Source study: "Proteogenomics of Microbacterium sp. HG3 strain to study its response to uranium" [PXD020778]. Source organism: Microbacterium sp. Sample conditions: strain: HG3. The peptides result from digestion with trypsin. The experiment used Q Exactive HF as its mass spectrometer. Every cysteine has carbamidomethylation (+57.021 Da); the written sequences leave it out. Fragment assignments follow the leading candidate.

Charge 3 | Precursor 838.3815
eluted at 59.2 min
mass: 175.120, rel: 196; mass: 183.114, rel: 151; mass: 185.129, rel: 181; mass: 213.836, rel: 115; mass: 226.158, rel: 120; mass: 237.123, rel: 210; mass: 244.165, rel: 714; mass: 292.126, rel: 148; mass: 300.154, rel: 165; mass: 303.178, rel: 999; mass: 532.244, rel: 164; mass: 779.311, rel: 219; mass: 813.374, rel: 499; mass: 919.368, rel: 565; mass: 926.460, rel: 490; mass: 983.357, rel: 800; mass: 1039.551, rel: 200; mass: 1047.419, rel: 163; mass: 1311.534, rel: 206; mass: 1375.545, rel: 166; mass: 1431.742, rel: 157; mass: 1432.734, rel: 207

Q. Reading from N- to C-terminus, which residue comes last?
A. R, arginine.

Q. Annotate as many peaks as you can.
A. y1 at 175.120, b2 at 185.129, b3 at 300.154, y2 at 303.178, y5 at 532.244, y7 at 779.311, b8 at 813.374, y9-64 at 919.368, b9 at 926.460, y9 at 983.357, b10 at 1039.551, y12-64 at 1311.534, y12 at 1375.545

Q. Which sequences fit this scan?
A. IADAEGQQLIVTYQGM(ox)CSGGDQR
How sure: 0.99

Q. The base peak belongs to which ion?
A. m/z 303.178 is assigned as y2, that is, the last 2 residues (QR), charge 1+.

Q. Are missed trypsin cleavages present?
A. Zero.

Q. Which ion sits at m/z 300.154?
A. The ion observed at m/z 300.154 is b3. It represents the first 3 residues (IAD), charge 1+.

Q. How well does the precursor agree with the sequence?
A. By calculation the m/z is 838.3847, which means an error of -3.8 ppm.